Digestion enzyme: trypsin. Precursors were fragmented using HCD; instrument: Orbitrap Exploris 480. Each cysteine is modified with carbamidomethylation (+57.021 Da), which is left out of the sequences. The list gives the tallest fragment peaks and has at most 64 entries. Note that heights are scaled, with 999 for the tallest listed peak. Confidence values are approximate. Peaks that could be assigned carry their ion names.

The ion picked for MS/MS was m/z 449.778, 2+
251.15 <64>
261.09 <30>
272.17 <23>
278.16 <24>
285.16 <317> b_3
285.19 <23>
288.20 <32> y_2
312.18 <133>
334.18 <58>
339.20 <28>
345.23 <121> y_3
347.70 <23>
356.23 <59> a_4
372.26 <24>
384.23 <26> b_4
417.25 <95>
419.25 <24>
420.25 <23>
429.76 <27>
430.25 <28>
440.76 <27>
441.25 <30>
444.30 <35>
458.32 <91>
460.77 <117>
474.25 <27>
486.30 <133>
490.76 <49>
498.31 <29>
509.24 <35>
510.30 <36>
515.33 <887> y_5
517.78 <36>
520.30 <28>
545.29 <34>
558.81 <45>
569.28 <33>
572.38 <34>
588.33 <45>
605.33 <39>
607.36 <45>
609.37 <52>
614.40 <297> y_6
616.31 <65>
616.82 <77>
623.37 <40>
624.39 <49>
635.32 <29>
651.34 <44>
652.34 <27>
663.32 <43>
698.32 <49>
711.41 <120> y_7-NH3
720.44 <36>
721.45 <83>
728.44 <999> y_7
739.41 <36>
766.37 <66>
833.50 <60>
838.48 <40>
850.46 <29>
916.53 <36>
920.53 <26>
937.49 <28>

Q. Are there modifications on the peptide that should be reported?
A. No, none to report.

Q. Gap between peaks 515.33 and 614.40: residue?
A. The residue mass of valine (V) is 99.07, which matches the gap of 99.07.

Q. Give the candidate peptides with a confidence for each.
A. AVNVGLGLR
Confidence in the match: 0.99